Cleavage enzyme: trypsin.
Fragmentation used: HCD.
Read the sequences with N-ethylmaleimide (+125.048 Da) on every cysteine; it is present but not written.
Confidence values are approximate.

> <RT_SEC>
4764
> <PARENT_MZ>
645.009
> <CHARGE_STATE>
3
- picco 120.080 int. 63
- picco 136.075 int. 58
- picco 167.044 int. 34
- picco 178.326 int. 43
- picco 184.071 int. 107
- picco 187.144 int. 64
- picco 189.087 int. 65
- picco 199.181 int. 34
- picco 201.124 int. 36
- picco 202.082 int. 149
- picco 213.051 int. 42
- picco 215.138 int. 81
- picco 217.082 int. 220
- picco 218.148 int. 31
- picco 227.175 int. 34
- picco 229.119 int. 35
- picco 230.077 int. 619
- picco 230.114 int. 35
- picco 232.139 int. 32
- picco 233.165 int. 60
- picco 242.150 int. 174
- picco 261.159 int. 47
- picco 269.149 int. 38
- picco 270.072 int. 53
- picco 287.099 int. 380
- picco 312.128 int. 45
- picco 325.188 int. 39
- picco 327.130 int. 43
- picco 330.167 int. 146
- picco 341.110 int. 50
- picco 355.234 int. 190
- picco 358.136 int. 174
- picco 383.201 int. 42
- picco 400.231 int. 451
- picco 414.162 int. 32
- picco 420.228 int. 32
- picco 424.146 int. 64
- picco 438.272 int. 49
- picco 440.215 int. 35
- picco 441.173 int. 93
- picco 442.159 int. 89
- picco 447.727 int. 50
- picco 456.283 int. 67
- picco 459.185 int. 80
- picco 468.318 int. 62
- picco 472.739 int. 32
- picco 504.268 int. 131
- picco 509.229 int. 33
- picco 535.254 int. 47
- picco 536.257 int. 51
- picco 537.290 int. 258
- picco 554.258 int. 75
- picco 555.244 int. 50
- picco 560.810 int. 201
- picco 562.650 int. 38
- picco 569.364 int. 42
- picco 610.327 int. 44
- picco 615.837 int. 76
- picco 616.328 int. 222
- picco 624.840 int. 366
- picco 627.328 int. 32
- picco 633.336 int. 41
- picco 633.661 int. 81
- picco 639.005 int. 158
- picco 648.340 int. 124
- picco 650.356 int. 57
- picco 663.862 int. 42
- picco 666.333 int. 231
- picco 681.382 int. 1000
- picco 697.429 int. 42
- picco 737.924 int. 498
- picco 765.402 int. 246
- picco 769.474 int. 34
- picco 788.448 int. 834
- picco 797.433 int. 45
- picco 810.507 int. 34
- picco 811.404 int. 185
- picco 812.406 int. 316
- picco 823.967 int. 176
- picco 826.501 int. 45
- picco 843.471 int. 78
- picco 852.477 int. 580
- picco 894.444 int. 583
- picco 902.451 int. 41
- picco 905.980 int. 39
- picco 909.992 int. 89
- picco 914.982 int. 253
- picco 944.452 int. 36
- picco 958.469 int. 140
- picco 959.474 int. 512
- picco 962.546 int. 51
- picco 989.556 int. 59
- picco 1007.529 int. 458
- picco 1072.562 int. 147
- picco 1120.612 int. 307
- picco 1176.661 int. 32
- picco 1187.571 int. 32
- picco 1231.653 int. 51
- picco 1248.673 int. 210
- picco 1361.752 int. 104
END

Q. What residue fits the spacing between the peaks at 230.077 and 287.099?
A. The gap is 57.022, which matches glycine (G), residue mass 57.021.

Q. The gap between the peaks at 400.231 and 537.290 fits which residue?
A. A gap of 137.059 fits histidine (H), residue mass 137.059.

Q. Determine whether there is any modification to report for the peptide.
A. No, none to report.

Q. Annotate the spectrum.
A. {"y2 +GR": 232.139, "y4 +PA": 400.231, "y5 +H": 537.290, "y5^2": 269.149, "y6 +E": 666.333, "y7 +V": 765.402, "y7^2": 383.201, "y8 +E": 894.444, "y8^2": 447.727, "y9 +I": 1007.529, "y9^2": 504.268, "y10 +L": 1120.612, "y10^2": 560.810, "y11 +Q": 1248.673, "y11^2": 624.840, "y12 +L": 1361.752, "y12^2": 681.382, "y13^2 +I": 737.924, "y14^2 +T": 788.448, "y15^2 +A": 823.967, "y16^2 +G": 852.477, "y17^2 +D": 909.992, "b2 +ND": 230.077, "b3 +G": 287.099, "b4 +A": 358.136, "b5 +T": 459.185, "y11-NH3": 1231.653, "y11-H2O^2": 615.837, "y11-NH3^2": 616.328, "y16-H2O^2": 843.471, "b2-NH3": 213.051, "b3-NH3": 270.072, "b4-NH3": 341.110, "b5-H2O": 441.173, "b5-NH3": 442.159, "b6-H2O": 554.258, "b6-NH3": 555.244, "a2": 202.082, "precursor-H2O^3": 639.005, "internal TI-CO": 187.144, "internal IL-CO": 199.181, "internal EV-CO": 201.124, "internal TI": 215.138, "internal IL": 227.175, "internal EV": 229.119, "internal GAT": 230.114, "internal LQ": 242.150, "internal ILQ": 355.234, "internal TILQ": 456.283, "internal ILQL": 468.318}

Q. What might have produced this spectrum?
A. NDGATILQLIEVEHPAGR
Estimated confidence: 0.99

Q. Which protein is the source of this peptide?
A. T-complex protein 1 subunit alpha (Rt10032_c08g3569, A0A511KGS4, Rhodotorula toruloides), residues 68 to 85; the same sequence is also encoded elsewhere (other genes: 2).

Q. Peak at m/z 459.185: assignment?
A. The peak at m/z 459.185 is b5: the first 5 residues (NDGAT), charge 1+.